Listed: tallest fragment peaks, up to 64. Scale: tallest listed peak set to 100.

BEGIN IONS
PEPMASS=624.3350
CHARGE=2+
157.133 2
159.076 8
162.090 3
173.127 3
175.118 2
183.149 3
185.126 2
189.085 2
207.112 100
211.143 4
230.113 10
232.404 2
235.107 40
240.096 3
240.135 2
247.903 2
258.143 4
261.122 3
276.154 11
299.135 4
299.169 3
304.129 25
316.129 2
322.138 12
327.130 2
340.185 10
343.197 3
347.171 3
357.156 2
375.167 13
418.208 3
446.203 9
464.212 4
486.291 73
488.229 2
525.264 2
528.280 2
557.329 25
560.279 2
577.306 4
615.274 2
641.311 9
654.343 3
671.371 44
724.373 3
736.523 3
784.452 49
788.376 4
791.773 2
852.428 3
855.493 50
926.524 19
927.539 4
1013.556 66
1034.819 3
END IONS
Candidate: SFSAALNAPIEK
Confidence: near certain, 99%
PTMs: none
Elemental formula: C56H90N14O18
Calculated monoisotopic mass: 1246.6558 Da
Share of listed intensity explained: 87%
Cleavages seen: 8 of 11
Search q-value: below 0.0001
From protein: Methylcrotonoyl-CoA carboxylase beta chain, mitochondrial (MCCC2, Q9HCC0)
Position in protein: 544-555
Protein's organism: Homo sapiens
Neutral mass: 1246.655 Da
Residues whose order the peaks leave open: S1-F2, P9-I10, E11-K12
Peak assignments: 276.154 (y_2); 486.291 (y_4); 557.329 (y_5); 671.371 (y_6); 784.452 (y_7); 855.493 (y_8); 926.524 (y_9); 1013.556 (y_10); 235.107 (b_2); 322.138 (b_3); 464.212 (b_5); 258.143 (y_2-H2O); 654.343 (y_6-NH3); 304.129 (b_3-H2O); 375.167 (b_4-H2O); 446.203 (b_5-H2O); 207.112 (a_2); 157.133 (AL-CO internal); 159.076 (SA internal); 183.149 (PI-CO internal); 185.126 (AL internal); 211.143 (PI internal); 230.113 (SAA internal); 299.169 (ALN internal); 340.185 (PIE internal); 343.197 (SAAL internal)

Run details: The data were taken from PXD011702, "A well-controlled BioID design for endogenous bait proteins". Source species: Homo sapiens. The sample: strain: HCT116; material: cells; treatment: doxorubicin and biotin; dose: doxorubicin 1 µM; biotin 50 µM; time: 24 h; medium: McCoy's 5A with dialyzed FBS; extract: streptavidin enrichment of biotinylated proteins. Digestion enzyme: trypsin. MS instrument: Q Exactive. The peak lists were processed by MaxQuant, which moves fragments of known charge to their 1+ m/z.